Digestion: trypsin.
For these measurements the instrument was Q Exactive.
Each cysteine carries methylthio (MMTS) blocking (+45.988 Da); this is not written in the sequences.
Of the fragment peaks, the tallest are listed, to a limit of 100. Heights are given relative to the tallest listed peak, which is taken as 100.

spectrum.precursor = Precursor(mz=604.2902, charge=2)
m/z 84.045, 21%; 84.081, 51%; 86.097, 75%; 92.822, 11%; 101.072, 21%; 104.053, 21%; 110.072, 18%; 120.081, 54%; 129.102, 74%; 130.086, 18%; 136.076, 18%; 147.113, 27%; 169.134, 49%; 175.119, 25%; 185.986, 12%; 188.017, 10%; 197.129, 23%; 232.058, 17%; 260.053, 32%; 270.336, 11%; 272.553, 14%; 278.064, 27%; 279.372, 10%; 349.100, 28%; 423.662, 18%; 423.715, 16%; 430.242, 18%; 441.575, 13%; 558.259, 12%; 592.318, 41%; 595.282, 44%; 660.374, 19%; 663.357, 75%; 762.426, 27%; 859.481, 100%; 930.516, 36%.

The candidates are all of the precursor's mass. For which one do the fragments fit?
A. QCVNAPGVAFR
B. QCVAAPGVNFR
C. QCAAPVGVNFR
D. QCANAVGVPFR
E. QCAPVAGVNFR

It is E, QCAPVAGVNFR.

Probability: 99%
Labelled peaks: 859.481 is y8 | 663.357 is y6 | 120.081 is immonium F | 169.134 is internal PV-CO | 595.282 is precursor-H2O^2 | 592.318 is y5 | 930.516 is y9 | 260.053 is b2-H2O | 349.100 is b3 | 278.064 is b2 | 762.426 is y7 | 175.119 is y1 | 197.129 is internal PV | 101.072 is a1 | 84.045 is immonium Q-NH3 | 430.242 is y8^2